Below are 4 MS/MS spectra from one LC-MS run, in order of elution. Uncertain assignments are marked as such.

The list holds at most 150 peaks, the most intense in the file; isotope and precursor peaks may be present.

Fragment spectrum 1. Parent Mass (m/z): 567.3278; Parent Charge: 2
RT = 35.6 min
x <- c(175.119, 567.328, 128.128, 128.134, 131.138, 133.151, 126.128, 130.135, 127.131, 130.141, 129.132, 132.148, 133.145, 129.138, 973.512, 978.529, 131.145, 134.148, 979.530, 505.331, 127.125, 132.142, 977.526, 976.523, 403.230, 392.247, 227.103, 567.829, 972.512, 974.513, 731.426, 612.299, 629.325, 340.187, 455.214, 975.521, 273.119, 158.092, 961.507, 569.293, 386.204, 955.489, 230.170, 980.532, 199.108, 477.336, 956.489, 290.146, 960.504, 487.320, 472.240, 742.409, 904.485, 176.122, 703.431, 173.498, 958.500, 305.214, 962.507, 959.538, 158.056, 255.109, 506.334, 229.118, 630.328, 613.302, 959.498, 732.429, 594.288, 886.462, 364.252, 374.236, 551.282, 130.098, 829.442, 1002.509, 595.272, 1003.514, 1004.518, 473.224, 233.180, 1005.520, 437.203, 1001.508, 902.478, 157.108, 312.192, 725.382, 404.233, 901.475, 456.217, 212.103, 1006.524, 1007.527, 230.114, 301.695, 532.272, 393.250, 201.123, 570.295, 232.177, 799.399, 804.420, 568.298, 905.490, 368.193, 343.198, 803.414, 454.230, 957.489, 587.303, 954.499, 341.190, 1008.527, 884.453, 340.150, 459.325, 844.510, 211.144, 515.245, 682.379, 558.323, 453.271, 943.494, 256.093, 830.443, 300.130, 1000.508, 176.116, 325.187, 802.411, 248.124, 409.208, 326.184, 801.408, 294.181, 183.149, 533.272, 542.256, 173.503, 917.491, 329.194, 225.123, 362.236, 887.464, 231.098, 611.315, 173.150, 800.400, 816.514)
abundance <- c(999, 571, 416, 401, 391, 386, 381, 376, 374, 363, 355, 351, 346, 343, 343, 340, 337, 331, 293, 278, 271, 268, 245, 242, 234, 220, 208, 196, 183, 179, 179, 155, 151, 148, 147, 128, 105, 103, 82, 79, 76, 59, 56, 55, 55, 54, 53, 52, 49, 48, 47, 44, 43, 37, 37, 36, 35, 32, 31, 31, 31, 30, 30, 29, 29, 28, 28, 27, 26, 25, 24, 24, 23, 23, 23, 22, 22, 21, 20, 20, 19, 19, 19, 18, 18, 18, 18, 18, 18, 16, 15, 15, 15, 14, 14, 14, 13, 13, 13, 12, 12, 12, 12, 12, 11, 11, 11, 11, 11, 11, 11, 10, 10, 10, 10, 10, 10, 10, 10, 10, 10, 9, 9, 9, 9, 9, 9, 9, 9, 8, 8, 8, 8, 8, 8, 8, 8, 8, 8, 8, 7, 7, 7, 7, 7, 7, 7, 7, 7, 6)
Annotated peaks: 126.128 -> reporter ion, 127.125 -> reporter ion, 127.131 -> reporter ion, 128.128 -> reporter ion, 128.134 -> reporter ion, 129.132 -> reporter ion, 129.138 -> reporter ion, 130.135 -> reporter ion, 130.141 -> reporter ion, 131.138 -> reporter ion, 131.145 -> reporter ion, 132.142 -> reporter ion, 132.148 -> reporter ion, 133.145 -> reporter ion, 133.151 -> reporter ion, 134.148 -> reporter ion, 157.108 -> y1-H2O+, 158.092 -> y1-NH3+, 175.119 -> y1+, 176.122 -> y1+ isotope, 183.149 -> LP-CO internal, 199.108 -> PE-CO internal, 201.123 -> LD-CO internal, 211.144 -> LP internal, 227.103 -> PE internal, 229.118 -> LD internal, 273.119 -> y2-NH3+, 290.146 -> y2+, 305.214 -> tag ion, 340.187 -> LPE internal, 341.190 -> LPE internal isotope, 364.252 -> a1+, 386.204 -> y3-NH3+, 392.247 -> b1+, 393.250 -> b1+ isotope, 403.230 -> y3+, 404.233 -> y3+ isotope, 453.271 -> LPEL internal, 455.214 -> PELD internal, 456.217 -> PELD internal isotope, 477.336 -> a2+, 487.320 -> b2-H2O+, 505.331 -> b2+, 506.334 -> b2+ isotope, 515.245 -> y4-NH3+, 532.272 -> y4+, 533.272 -> y4+ isotope, 558.323 -> precursor-H2O++, 567.328 -> precursor++, 567.829 -> precursor++ isotope, 611.315 -> y5-H2O+, 612.299 -> y5-NH3+, 613.302 -> y5-NH3+ isotope, 629.325 -> y5+, 630.328 -> y5+ isotope, 703.431 -> a4+, 725.382 -> y6-NH3+, 731.426 -> b4+, 732.429 -> b4+ isotope, 742.409 -> y6+, 816.514 -> a5+, 844.510 -> b5+, 959.538 -> b6+
Sequences that fit: {"(tmtpro)-SLPELDR": "99%"}
Formula: C43[13C]7H85N11[15N]2O16 | Intensity explained: 75%

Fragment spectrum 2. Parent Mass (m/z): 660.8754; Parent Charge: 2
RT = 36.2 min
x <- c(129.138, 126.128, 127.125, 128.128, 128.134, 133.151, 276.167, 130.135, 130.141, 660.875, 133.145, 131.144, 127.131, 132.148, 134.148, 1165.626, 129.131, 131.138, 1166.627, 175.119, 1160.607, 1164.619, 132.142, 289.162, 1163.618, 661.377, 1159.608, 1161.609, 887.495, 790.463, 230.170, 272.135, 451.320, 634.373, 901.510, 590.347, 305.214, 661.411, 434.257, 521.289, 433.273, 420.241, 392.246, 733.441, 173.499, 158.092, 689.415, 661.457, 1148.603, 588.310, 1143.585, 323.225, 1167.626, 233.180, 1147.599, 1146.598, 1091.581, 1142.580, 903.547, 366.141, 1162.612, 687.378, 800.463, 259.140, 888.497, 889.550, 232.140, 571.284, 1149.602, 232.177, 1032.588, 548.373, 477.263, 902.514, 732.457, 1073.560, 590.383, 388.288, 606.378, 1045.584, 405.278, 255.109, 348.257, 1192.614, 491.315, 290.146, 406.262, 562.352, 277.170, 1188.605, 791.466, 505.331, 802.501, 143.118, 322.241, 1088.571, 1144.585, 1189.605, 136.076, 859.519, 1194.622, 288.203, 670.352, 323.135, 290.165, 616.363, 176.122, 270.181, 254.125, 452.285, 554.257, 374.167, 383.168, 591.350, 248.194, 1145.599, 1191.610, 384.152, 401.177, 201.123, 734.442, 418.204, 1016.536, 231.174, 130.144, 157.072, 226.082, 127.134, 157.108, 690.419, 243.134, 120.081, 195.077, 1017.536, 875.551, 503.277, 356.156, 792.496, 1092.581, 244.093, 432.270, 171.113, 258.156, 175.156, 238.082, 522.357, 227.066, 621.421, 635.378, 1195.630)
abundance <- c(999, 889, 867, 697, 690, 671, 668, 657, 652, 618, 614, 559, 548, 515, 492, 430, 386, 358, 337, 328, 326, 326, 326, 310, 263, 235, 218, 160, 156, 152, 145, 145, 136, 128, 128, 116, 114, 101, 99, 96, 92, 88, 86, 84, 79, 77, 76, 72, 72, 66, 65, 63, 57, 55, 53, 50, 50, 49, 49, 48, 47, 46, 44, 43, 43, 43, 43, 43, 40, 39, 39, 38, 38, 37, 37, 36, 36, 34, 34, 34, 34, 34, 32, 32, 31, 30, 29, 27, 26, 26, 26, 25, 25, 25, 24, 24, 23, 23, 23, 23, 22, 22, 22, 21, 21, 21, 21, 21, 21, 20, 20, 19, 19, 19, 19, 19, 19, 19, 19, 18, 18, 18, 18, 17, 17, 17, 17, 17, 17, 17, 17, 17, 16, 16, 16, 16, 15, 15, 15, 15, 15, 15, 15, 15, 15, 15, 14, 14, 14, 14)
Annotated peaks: 126.128 -> reporter ion, 127.125 -> reporter ion, 127.131 -> reporter ion, 127.134 -> reporter ion, 128.128 -> reporter ion, 128.134 -> reporter ion, 129.131 -> reporter ion, 129.138 -> reporter ion, 130.135 -> reporter ion, 130.141 -> reporter ion, 130.144 -> reporter ion, 131.138 -> reporter ion, 131.144 -> reporter ion, 132.142 -> reporter ion, 132.148 -> reporter ion, 133.145 -> reporter ion, 133.151 -> reporter ion, 134.148 -> reporter ion, 157.108 -> y1-H2O+, 158.092 -> y1-NH3+, 175.119 -> y1+, 176.122 -> y1+ isotope, 270.181 -> LVG internal, 272.135 -> y2-NH3+, 289.162 -> y2+, 290.165 -> y2+ isotope, 305.214 -> tag ion, 401.177 -> y3-NH3+, 406.262 -> a1+, 418.204 -> y3+, 434.257 -> b1+, 503.277 -> b2-H2O+, 521.289 -> b2+, 571.284 -> y5-NH3+, 588.310 -> y5+, 606.378 -> a3+, 616.363 -> b3-H2O+, 634.373 -> b3+, 635.378 -> b3+ isotope, 660.875 -> precursor++, 661.377 -> precursor++ isotope, 670.352 -> y6-NH3+, 687.378 -> y6+, 733.441 -> b4+, 734.442 -> b4+ isotope, 790.463 -> b5+, 791.466 -> b5+ isotope, 800.463 -> y7+, 875.551 -> a6+, 887.495 -> y8+, 888.497 -> y8+ isotope, 903.547 -> b6+, 1032.588 -> b7+
Sequences that fit: {"(tmtpro)-ESLVGLENR": "99%"}
Formula: C50[13C]7H98N14[15N]2O19 | Intensity explained: 68%

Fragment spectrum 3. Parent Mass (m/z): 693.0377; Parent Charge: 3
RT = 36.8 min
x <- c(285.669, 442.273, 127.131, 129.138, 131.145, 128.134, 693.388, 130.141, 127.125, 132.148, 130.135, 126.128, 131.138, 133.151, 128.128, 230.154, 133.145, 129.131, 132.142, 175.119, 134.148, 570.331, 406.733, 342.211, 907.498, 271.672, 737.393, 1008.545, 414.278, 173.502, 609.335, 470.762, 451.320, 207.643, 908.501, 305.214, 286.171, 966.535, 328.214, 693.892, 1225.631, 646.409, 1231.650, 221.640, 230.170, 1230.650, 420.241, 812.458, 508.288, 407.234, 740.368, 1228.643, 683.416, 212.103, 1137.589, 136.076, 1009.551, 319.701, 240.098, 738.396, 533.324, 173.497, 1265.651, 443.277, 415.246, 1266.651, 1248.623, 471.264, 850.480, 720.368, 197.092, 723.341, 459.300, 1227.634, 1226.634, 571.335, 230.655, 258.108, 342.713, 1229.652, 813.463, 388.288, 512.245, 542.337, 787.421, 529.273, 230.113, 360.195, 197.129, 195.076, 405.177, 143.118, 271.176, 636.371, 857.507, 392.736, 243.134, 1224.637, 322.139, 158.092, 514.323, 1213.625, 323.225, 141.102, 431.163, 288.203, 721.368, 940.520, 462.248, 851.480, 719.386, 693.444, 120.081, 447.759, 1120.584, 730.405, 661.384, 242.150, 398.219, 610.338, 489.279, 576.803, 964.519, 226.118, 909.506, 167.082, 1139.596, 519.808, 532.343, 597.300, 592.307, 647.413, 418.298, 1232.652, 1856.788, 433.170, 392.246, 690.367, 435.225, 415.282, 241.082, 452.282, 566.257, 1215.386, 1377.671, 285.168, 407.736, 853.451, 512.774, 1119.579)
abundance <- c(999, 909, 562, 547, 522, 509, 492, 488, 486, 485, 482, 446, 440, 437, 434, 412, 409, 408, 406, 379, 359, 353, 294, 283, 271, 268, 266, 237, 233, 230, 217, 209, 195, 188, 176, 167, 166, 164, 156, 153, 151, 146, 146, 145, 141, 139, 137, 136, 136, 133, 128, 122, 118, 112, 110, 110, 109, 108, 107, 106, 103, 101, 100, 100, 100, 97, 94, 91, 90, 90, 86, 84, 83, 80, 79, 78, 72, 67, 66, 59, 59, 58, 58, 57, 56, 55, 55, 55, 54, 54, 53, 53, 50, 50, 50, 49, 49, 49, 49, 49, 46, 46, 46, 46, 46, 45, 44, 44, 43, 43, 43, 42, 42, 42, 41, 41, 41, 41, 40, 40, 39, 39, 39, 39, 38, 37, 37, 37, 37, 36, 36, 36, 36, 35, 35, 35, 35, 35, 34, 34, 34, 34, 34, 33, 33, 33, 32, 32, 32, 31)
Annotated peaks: 126.128 -> reporter ion, 127.125 -> reporter ion, 127.131 -> reporter ion, 128.128 -> reporter ion, 128.134 -> reporter ion, 129.131 -> reporter ion, 129.138 -> reporter ion, 130.135 -> reporter ion, 130.141 -> reporter ion, 131.138 -> reporter ion, 131.145 -> reporter ion, 132.142 -> reporter ion, 132.148 -> reporter ion, 133.145 -> reporter ion, 133.151 -> reporter ion, 134.148 -> reporter ion, 136.076 -> immonium Y, 221.640 -> b1++, 285.669 -> b2++, 286.171 -> b2++ isotope, 305.214 -> tag ion, 392.736 -> b4++, 414.278 -> a1+, 415.282 -> a1+ isotope, 442.273 -> b1+, 443.277 -> b1+ isotope, 451.320 -> y1+, 470.762 -> y5++, 471.264 -> y5++ isotope, 542.337 -> a2+, 570.331 -> b2+, 571.335 -> b2+ isotope, 1008.545 -> b6+, 1009.551 -> b6+ isotope, 1119.579 -> b7-H2O+, 1120.584 -> b7-H2O+ isotope, 1137.589 -> b7+
Sequences that fit: {"(tmtpro)-HQTIHSEDNPYK(tmtpro)": "60%", "(tmtpro)-HQITHSEDNPYK(tmtpro)": "20%"}

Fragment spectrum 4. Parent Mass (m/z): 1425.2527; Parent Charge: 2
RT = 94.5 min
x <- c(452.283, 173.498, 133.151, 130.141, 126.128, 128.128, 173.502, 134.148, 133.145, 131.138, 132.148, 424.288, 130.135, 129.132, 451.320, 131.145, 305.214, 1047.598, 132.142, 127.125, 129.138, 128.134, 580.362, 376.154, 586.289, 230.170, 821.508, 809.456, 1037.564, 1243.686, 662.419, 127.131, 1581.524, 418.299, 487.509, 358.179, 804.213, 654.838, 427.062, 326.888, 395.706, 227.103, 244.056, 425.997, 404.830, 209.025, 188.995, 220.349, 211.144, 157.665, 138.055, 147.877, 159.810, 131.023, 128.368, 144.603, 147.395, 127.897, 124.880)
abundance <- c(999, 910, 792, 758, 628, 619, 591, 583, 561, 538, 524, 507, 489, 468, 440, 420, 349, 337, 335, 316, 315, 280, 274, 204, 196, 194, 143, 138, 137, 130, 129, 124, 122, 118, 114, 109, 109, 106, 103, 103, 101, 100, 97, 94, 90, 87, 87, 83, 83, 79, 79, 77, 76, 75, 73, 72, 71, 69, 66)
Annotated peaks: 126.128 -> reporter ion, 127.125 -> reporter ion, 127.131 -> reporter ion, 128.128 -> reporter ion, 128.134 -> reporter ion, 129.132 -> reporter ion, 129.138 -> reporter ion, 130.135 -> reporter ion, 130.141 -> reporter ion, 131.138 -> reporter ion, 131.145 -> reporter ion, 132.142 -> reporter ion, 132.148 -> reporter ion, 133.145 -> reporter ion, 133.151 -> reporter ion, 134.148 -> reporter ion, 305.214 -> tag ion, 358.179 -> PLM(ox) internal, 376.154 -> M(ox)LD internal, 424.288 -> a1+, 451.320 -> y1+, 452.283 -> b1+, 580.362 -> y2+, 586.289 -> PLM(ox)LD internal, 662.419 -> b3+, 809.456 -> b4+, 821.508 -> y4+, 1037.564 -> b6+, 1047.598 -> y6+
Sequences that fit: {"(tmtpro)-FPLM(ox)LDVYELC(cam)TPELQEK(tmtpro)": "90%"}
Formula: C117[13C]14H207N23[15N]4O38S2 | Intensity explained: 74%

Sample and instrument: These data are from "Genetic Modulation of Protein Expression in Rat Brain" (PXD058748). The sample originates from Rattus norvegicus. Sample details: material: whole brain. Protease for the digest: trypsin. Instrument: Orbitrap Fusion; fragmentation: HCD.